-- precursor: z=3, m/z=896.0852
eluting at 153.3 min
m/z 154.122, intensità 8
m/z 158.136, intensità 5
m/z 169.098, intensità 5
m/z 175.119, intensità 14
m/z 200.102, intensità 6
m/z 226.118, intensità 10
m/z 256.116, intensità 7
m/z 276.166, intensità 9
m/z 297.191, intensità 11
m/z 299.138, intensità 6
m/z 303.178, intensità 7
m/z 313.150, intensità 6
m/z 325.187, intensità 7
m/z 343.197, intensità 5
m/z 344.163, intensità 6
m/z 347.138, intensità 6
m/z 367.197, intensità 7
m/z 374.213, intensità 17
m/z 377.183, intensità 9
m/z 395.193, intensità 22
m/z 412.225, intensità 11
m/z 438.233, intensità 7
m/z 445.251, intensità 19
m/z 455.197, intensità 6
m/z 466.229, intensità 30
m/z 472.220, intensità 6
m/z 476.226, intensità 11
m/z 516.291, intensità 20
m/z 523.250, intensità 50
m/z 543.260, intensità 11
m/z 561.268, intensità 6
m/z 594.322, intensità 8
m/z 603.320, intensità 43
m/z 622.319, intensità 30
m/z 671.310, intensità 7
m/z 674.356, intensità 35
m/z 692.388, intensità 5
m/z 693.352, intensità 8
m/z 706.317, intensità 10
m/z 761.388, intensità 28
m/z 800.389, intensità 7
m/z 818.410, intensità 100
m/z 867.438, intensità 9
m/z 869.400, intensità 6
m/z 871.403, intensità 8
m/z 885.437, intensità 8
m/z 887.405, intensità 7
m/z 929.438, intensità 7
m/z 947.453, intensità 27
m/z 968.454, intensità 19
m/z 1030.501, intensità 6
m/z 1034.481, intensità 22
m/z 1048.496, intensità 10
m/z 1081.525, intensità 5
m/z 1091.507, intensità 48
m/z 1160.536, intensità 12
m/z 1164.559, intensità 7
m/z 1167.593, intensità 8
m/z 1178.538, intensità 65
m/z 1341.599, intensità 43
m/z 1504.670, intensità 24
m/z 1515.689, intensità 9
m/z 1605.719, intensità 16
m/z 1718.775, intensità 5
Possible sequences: {"[-17.0265]-QVSPAGVAQM[+15.9949]LTYYSGSEGSASAAAQR": "99%"}
Modifications: cyclisation to pyroglutamate on the N-terminus and oxidation on M10; Molecular formula: C113H176N32O42S; Backbone bonds with an ion: 22 of 26; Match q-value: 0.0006; Protein: AAA+ ATPase domain-containing protein (CHLRE_13g603225v5, A0A2K3D1A4); Species: Chlamydomonas reinhardtii
Fragment annotation:
mz,ion
175.119,y1
303.178,y2
374.213,y3
445.251,y4
516.291,y5
603.320,y6
674.356,y7
761.388,y8
818.410,y9
947.453,y10
1034.481,y11
1091.507,y12
1178.538,y13
1341.599,y14
671.310,y14(2+)
1504.670,y15
1605.719,y16
395.193,b4
466.229,b5
523.250,b6
622.319,b7
693.352,b8
968.454,b10
1081.525,b11
929.438,y10-H2O
1160.536,y13-H2O
377.183,b4-H2O
1164.559,b12-H2O
367.197,a4
438.233,a5
594.322,a7
169.098,internal-PA
200.102,internal-AQ
226.118,internal-PAG
313.150,internal-SPAG
325.187,internal-PAGV
347.138,internal-AQM[+15.9949]

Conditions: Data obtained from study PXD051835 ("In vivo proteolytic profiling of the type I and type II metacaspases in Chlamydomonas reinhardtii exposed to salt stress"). The specimen is from Chlamydomonas reinhardtii. The peptides result from digestion with trypsin. Mass spectrometer used: Q Exactive HF.